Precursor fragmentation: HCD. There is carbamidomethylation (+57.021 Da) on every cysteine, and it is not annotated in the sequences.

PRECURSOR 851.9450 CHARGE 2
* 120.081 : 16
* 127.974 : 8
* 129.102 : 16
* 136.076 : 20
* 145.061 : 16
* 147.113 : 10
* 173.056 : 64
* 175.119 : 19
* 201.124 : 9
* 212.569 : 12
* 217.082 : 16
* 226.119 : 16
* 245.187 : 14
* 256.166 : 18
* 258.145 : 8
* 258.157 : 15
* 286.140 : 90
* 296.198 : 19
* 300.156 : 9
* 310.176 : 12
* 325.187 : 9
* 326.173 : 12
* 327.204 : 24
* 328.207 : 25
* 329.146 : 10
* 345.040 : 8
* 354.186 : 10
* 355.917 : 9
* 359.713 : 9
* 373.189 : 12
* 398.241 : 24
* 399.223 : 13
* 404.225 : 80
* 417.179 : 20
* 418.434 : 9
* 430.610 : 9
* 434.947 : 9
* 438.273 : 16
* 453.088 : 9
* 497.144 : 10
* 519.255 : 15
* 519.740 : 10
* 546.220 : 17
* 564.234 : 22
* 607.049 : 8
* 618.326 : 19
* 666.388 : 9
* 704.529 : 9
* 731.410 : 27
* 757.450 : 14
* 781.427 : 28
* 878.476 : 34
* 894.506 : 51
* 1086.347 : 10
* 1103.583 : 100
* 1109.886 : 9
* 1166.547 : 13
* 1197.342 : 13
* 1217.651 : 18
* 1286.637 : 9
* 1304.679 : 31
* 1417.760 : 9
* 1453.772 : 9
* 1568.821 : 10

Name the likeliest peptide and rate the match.
(carb)-ELLSNPQFIVDGATR (0.99)

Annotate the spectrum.
imm F	120.081
a1	145.061
b1	173.056
y1	175.119
LS internal	201.124
PQ internal	226.119
a2	258.145
y2-H2O	258.157
b2	286.140
PQF internal	373.189
b3	399.223
y4	404.225
y5	519.255
y6	618.326
y7	731.410
y8	878.476
y10	1103.583
y11	1217.651
y12-H2O	1286.637
y12	1304.679
y13	1417.760

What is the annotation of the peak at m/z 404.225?
That peak, m/z 404.225, is y4: the last 4 residues (GATR), charge 1+.

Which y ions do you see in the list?
y1, y4, y5, y6, y7, y8, y10, y11, y12 and y13.

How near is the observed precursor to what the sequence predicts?
m/z calculated: 851.9416. Resulting error: +4.0 ppm.

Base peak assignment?
That's y10 at m/z 1103.583, in other words the last 10 residues (PQFIVDGATR), charge 1+.